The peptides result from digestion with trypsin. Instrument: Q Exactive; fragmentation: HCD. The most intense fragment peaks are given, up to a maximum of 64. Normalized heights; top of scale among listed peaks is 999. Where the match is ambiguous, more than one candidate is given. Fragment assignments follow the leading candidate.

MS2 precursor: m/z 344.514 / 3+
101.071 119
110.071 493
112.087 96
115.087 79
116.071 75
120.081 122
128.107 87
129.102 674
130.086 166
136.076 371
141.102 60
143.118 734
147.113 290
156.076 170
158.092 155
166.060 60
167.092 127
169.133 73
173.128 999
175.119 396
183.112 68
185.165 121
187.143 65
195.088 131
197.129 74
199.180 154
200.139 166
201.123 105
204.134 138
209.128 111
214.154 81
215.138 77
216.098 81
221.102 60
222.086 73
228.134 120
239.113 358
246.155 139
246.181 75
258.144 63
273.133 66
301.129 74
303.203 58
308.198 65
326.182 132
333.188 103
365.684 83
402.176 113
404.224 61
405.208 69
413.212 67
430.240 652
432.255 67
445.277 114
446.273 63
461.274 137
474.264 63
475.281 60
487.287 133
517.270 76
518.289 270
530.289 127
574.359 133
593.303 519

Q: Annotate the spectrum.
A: 173.13 a2; 430.24 y4; 593.30 y5; 110.07 imm(H); 175.12 y1; 136.08 imm(Y); 158.09 y1-NH3; 246.16 y2; 402.18 internal THY; 201.12 b2; 333.19 y3; 112.09 imm(R-NH3); 365.68 y6^2; 183.11 b2-H2O; 413.21 y4-NH3

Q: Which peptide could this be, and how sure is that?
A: SLTHYPSAR
Posterior probability: 0.99